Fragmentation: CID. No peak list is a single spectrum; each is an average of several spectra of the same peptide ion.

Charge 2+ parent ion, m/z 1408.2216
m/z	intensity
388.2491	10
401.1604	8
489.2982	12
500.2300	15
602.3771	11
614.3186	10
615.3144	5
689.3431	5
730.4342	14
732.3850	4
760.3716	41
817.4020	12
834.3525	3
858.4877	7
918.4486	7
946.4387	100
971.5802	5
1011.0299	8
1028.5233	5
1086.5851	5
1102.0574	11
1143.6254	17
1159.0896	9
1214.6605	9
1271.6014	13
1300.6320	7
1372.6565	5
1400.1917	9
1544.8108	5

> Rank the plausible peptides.
AAEEVIFGEPEVTTGAAGDLQQITGLAK, 0.99

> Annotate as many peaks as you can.
y4 388.2491, y5 489.2982, y6 602.3771, y7 730.4342, y8 858.4877, y9 971.5802, y10 1086.5851, y11 1143.6254, y12 1214.6605, y16 1544.8108, y21^2+ 1028.5233, y22^2+ 1102.0574, b4 401.1604, b5 500.2300, b7 760.3716, b8 817.4020, b9 946.4387, b12 1271.6014, b13 1372.6565, a7 732.3850, a9 918.4486

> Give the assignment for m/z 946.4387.
The peak at m/z 946.4387 comes from b9, that is, the first 9 residues (AAEEVIFGE), charge 1+.